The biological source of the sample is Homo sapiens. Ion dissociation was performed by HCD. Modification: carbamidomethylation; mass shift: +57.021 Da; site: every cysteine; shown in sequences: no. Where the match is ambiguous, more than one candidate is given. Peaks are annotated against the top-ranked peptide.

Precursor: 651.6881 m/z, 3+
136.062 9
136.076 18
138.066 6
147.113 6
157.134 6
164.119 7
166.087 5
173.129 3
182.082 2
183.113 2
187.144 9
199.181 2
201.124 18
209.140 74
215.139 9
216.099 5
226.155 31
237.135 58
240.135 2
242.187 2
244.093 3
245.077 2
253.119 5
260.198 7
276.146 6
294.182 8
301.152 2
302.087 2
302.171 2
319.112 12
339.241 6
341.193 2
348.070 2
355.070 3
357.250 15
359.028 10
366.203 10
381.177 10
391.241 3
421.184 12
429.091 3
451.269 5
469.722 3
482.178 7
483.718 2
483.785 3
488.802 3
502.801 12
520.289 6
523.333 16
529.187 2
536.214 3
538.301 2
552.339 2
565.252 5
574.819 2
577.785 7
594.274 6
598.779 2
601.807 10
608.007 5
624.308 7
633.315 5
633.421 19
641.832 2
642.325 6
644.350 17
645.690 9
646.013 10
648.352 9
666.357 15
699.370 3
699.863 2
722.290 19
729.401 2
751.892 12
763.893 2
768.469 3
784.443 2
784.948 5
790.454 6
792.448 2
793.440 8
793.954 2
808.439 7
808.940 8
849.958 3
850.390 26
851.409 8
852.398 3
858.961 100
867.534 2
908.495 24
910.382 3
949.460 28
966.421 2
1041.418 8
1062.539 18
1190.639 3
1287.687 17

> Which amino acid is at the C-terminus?
Methionine (M)

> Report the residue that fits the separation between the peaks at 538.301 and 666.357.
The match is glutamine (Q): gap 128.056, residue mass 128.059.

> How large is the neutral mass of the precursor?
The value is 1952.042 Da, the product of (m/z − 1.00728) and 3.

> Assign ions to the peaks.
internal VT-CO (173.129), internal VT-H2O (183.113), internal TL-CO (187.144), internal VT (201.124), a2 (209.140), internal TL (215.139), internal SQ (216.099), internal PK (226.155), b2 (237.135), internal KI (242.187), internal TLS (302.171), internal PKI (339.241), y3 (421.184), b4 (451.269), b9++ (502.801), b5-H2O (520.289), y4 (536.214), b5 (538.301), b10++ (552.339), y10++ (644.350), p-H2O+++ (645.690), p-NH3+++ (646.013), b6-H2O (648.352), b6 (666.357), y11-H2O++ (699.370), y11-NH3++ (699.863), y5 (722.290), y12++ (751.892), y13++ (808.439), y13++ 13C (808.940), y14-H2O++ (849.958), y6 (850.390), y14++ (858.961), y15++ (908.495), y7 (949.460), y8 (1062.539), y9 (1190.639), y10 (1287.687)

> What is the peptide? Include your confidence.
HVTLSQPKIVKWDRDM
Confidence: almost certain

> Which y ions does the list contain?
y3, y4, y5, y6, y7, y8, y9, y10, y12, y13, y14 and y15.

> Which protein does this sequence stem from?
Beta-2-microglobulin (B2M, P61769), residues 104 to 119.